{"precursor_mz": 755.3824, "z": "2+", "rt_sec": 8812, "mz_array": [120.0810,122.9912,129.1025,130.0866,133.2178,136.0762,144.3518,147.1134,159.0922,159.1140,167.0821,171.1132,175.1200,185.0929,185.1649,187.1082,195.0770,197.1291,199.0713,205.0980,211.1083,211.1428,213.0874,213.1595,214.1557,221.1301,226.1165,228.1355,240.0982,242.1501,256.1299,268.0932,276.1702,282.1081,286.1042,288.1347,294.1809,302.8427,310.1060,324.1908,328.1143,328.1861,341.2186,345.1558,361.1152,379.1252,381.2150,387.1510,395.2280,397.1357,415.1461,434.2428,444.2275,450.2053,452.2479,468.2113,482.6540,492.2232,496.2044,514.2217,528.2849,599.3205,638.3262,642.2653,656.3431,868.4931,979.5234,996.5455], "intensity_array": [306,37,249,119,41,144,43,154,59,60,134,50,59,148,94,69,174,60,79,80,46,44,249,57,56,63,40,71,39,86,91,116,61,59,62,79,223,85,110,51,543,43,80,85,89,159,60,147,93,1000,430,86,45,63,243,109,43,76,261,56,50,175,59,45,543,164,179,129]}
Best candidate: (+26)-EGDSVQLVGFGTFK (strong, 90%)
Error: -0.6 ppm
Explained intensity: 74%
Taxon: Proteus mirabilis
Measured neutral mass: 1508.750 Da
Residues the ladder does not order: E1-G2, L7-V8
Fragment annotation: 120.0810 -> F immonium, 129.1025 -> y(1)-H2O, 130.0866 -> y(1)-NH3, 147.1134 -> y(1), 159.1140 -> internal SV-CO, 185.0929 -> a(2), 185.1649 -> internal LV-CO, 187.1082 -> internal SV, 195.0770 -> b(2)-H2O, 205.0980 -> internal GF, 213.0874 -> b(2), 213.1595 -> internal LV, 214.1557 -> internal QL-CO, 228.1355 -> internal VQ, 242.1501 -> internal QL, 276.1702 -> y(2)-H2O, 294.1809 -> y(2), 310.1060 -> b(3)-H2O, 328.1143 -> b(3), 341.2186 -> internal VQL, 387.1510 -> a(4), 395.2280 -> y(3), 397.1357 -> b(4)-H2O, 415.1461 -> b(4), 434.2428 -> y(4)-H2O, 452.2479 -> y(4), 496.2044 -> b(5)-H2O, 514.2217 -> b(5), 599.3205 -> y(5), 638.3262 -> y(6)-H2O, 642.2653 -> b(6), 656.3431 -> y(6), 868.4931 -> y(8), 979.5234 -> y(9)-NH3, 996.5455 -> y(9)

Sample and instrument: The study covers Candida albicans and Proteus mirabilis HI4320. Recorded for this sample: strain: HI4320; medium: KBM cell culture medium; treatment: none (unconditioned medium); time: 5 h. Enzyme: trypsin. These spectra were measured on Q Exactive HF.